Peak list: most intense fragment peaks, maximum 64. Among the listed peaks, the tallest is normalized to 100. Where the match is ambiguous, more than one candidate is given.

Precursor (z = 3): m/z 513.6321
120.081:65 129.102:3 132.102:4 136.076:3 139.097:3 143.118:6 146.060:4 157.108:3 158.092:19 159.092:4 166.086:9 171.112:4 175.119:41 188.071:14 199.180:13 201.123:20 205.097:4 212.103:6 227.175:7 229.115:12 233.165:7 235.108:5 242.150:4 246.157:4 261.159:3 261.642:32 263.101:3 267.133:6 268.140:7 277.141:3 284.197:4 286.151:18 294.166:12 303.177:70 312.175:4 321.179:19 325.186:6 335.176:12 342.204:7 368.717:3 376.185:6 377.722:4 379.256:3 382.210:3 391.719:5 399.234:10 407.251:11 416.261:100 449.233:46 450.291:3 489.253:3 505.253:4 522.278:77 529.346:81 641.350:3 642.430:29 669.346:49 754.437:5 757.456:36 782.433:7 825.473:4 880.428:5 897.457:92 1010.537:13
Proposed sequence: RHLDFLDILLGAR (confidence 99%)
PTMs: none
Calculated mass: 1537.8729 Da
Precursor error: +1.0 ppm
Bonds covered: 11 of 12
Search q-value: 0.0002
Source protein: Cytochrome P450 4B1 (Cyp4b1, Q64462)
Neutral mass: 1537.874 Da
What each peak is:
ion	m/z
imm(F)	120.081
int. LG-28	143.118
y1-18	157.108
y1-17	158.092
int. LG	171.112
y1	175.119
int. IL-28	199.180
int. IL	227.175
int. FL-28	233.165
int. DF-28	235.108
int. LGA	242.150
y2	246.157
int. FL	261.159
b4^2	261.642
int. DF	263.101
b2-17	277.141
int. LLG	284.197
y3-17	286.151
b2	294.166
y3	303.177
b5^2	335.176
int. LDI	342.204
int. LDF	376.185
a3	379.256
b6^2	391.719
y4-17	399.234
b3	407.251
y4	416.261
b7^2	449.233
b4-17	505.253
b4	522.278
y5	529.346
a5	641.350
y6	642.430
b5	669.346
a6	754.437
y7	757.456
b6	782.433
b7-17	880.428
b7	897.457
b8	1010.537

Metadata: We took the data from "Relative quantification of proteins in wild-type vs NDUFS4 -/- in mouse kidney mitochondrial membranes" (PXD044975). This sample is of Mus musculus origin. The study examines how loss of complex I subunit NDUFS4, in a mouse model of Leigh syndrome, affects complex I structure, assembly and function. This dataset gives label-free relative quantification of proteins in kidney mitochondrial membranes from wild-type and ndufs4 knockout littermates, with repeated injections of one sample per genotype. Digested with trypsin. The spectra come from Q Exactive HF, and fragmentation was by HCD.